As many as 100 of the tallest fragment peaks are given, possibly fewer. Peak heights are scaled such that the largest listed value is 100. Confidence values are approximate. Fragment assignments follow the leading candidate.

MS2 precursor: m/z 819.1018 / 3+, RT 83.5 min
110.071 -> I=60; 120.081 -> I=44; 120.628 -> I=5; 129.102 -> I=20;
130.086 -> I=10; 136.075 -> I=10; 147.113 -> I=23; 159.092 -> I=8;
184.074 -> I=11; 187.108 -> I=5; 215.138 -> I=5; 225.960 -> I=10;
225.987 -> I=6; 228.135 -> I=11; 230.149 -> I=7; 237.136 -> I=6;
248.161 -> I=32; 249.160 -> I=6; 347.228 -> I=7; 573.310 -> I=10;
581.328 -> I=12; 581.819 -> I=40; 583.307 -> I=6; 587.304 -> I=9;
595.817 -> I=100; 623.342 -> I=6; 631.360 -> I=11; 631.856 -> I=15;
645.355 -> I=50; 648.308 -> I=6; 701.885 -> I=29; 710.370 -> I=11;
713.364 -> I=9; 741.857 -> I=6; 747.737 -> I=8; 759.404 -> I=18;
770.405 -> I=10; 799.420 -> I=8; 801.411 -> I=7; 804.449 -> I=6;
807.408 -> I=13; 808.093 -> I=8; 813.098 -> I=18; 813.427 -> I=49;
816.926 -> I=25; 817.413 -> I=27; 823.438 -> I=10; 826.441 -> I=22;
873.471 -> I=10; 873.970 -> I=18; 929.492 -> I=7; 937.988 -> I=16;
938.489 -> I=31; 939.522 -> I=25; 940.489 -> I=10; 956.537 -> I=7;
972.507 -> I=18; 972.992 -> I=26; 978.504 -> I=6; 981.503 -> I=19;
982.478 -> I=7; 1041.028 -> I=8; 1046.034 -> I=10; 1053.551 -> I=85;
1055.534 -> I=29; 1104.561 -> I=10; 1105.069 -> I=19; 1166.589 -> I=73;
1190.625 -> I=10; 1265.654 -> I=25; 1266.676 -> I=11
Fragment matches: {"y1 +K": 147.113, "y2 +T": 248.161, "y3 +V": 347.228, "y5 +SF": 581.328, "y6 +E": 710.370, "y8 +DI": 938.489, "y10 +LD": 1166.589, "y11 +V": 1265.654, "y19³⁺": 747.737, "b6": 713.364, "b7 +I": 826.441, "b8 +L": 939.522, "b9 +N": 1053.551, "b10 +H": 1190.625, "b10²⁺": 595.817, "b11²⁺ +V": 645.355, "b12²⁺ +L": 701.885, "b13²⁺ +D": 759.404, "b14²⁺ +D": 816.926, "b15²⁺ +I": 873.471, "b16²⁺ +E": 937.988, "b17²⁺ +S": 981.503, "b19²⁺ +FV": 1104.561, "y1-H2O": 129.102, "y1-NH3": 130.086, "y2-H2O": 230.149, "b10-NH3²⁺": 587.304, "b17-H2O²⁺": 972.507, "b17-NH3²⁺": 972.992, "b18-H2O²⁺": 1046.034, "a2": 187.108, "precursor-H2O³⁺": 813.098, "precursor-NH3³⁺": 813.427, "int(VQ)": 228.135, "int(HV)": 237.136, "H immonium": 110.071, "F immonium": 120.081, "b15²⁺ M+1": 873.970, "b19²⁺ M+1": 1105.069}
Match: VDRDVQILNHVLDDIESFVTK
Confidence: very high
Modifications: none | Error: +3.3 ppm | Matched intensity: 75% | Cleavages seen: 16 of 20 | Order taken from the database: V1-D2, R3-Q6

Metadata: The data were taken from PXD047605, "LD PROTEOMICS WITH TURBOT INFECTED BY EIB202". The origin of the sample is Scophthalmus maximus. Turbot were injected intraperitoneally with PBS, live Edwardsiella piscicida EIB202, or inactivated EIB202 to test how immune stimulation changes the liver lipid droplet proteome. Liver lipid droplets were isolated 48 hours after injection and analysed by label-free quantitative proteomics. Sample details: material: liver lipid droplets; time: 48 hours post-injection; treatment: PBS injection (control). enzyme=trypsin. The instrument in this experiment was Q Exactive HF; ions were fragmented by HCD.